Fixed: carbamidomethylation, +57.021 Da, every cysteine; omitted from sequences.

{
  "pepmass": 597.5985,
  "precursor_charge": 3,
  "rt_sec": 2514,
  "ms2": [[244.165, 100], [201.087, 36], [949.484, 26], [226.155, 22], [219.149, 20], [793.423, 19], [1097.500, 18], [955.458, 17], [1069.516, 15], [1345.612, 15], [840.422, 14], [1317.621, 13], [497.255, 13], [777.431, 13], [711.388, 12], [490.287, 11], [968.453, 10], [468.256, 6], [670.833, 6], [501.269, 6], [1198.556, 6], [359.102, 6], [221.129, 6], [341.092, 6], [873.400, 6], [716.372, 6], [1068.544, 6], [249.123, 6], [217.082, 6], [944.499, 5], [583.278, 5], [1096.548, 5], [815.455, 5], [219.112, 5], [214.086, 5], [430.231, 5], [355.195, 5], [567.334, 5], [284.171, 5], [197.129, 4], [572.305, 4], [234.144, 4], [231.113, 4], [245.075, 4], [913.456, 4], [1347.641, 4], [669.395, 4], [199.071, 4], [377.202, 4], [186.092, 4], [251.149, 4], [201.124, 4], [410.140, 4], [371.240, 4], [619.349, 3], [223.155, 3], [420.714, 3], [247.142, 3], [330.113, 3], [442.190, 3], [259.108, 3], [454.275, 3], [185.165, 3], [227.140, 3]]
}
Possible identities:
1) QSCMSEIDELTGHQR: 0.90
PTMs: only the fixed ones
Chemical formula: C70H115N23O28S2
Calculated monoisotopic mass: 1789.7723 Da
Cleavages seen: 5 of 14
Protein: Uncharacterized protein (LMXM_30_2990, E9B299)
Species: Leishmania mexicana
Neutral mass: 1789.774 Da
Residues whose order the peaks leave open: Q1-E6, L10-T11, G12-R15
Annotated peaks: 955.458 [y8], 840.422 [y7], 497.255 [y4], 711.388 [y6], 359.102 [b3-NH3], 1068.544 [y9], 199.071 [b2-NH3], 420.714 [y7++]
Apparently also in the isolation window: VFGSTDVLTEK, 2+, precursor 598.32. Ions: 247.142 [b2], 377.202 [y3], 490.287 [y4], 949.484 [y9], 1096.548 [y10]

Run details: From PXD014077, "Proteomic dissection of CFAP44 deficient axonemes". Origin (species): Leishmania mexicana MHOM/GT/2001/U1103. The sample was digested using trypsin. The fragmentation method was HCD, and the measurements were made on Q Exactive.